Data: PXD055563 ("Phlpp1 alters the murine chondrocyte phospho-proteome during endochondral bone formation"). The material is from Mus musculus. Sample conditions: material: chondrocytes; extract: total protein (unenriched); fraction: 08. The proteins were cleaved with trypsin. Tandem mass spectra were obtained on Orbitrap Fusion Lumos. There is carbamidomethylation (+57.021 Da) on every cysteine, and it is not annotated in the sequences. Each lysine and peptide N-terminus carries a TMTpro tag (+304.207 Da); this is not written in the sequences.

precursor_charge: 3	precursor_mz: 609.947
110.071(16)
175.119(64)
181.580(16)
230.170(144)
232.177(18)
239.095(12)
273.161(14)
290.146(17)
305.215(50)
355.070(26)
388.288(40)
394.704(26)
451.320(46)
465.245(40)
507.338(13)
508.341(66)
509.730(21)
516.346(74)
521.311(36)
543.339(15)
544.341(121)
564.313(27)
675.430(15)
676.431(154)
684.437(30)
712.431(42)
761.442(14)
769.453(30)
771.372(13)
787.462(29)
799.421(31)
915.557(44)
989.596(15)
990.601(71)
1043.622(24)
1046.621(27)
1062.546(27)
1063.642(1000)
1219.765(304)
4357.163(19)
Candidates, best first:
1) CVMDDDNEVRDR (confidence 90%)
Theoretical neutral mass: 1826.8212 Da
Intensity explained: 10%
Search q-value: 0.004
Organism: Mus musculus
Observed mass: 1826.819 Da
Stretches of unproven order: M3-D4, N7-E8, V9-R10
Explained peaks: y(1) at 175.119, y(4)^2 at 273.161, y(2) at 290.146, cleaved tag at 305.215, y(6)^2 at 394.704, b(1) at 465.245, y(8)^2 at 509.730, b(2) at 564.313, y(6)-NH3 at 771.372